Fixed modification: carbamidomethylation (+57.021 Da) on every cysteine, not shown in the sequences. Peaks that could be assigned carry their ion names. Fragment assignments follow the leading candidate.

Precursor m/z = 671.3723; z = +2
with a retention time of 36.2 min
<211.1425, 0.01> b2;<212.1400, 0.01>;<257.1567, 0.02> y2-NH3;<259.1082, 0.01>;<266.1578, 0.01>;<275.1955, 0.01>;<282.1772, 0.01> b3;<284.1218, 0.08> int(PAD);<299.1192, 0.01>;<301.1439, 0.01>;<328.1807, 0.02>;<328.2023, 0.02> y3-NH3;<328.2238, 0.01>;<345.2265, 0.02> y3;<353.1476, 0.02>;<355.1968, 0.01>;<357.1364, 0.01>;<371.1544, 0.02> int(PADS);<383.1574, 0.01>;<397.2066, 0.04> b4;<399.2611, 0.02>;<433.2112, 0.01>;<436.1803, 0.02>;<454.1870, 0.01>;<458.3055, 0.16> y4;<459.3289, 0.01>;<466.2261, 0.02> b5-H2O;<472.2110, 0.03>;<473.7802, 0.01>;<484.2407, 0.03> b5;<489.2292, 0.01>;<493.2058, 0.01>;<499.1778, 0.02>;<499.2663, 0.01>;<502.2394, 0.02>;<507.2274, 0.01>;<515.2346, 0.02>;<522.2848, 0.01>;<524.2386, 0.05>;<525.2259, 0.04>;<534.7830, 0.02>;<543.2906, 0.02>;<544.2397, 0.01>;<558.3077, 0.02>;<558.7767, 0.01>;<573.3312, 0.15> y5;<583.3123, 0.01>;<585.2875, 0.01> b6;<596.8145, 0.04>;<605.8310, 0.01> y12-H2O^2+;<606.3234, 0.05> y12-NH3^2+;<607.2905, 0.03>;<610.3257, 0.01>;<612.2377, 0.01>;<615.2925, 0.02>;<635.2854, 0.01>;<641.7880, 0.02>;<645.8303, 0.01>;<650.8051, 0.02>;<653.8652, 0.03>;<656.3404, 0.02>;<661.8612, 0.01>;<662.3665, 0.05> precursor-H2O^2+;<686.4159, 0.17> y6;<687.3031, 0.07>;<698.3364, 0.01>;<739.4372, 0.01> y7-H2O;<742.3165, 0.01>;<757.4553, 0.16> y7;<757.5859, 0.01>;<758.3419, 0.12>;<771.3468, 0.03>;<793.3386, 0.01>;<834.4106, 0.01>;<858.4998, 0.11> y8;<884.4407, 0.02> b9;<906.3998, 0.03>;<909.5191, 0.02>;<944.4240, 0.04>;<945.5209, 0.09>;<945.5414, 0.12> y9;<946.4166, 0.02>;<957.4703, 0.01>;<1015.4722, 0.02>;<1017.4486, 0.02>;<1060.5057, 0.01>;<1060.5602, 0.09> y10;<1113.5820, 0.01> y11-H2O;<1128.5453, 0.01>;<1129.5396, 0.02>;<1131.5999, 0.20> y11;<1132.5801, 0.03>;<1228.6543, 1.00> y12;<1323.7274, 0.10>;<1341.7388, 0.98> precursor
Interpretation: IPADSTALDLAVR
Confidence: 99%
Other contenders: nothing close
Calculated monoisotopic mass: 1340.7300 Da
Matched intensity: 70%
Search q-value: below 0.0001
Species: Caulobacter vibrioides
Observed mass: 1340.730 Da
Order not shown by the fragments: A11-R13

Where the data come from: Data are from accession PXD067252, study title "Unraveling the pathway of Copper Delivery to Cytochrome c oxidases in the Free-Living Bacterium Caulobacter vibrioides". The sample was taken from Caulobacter vibrioides NA1000. Recorded for this sample: strain: NA1000; material: whole cells. The sample was digested using trypsin. The experiment used timsTOF Pro as its mass spectrometer.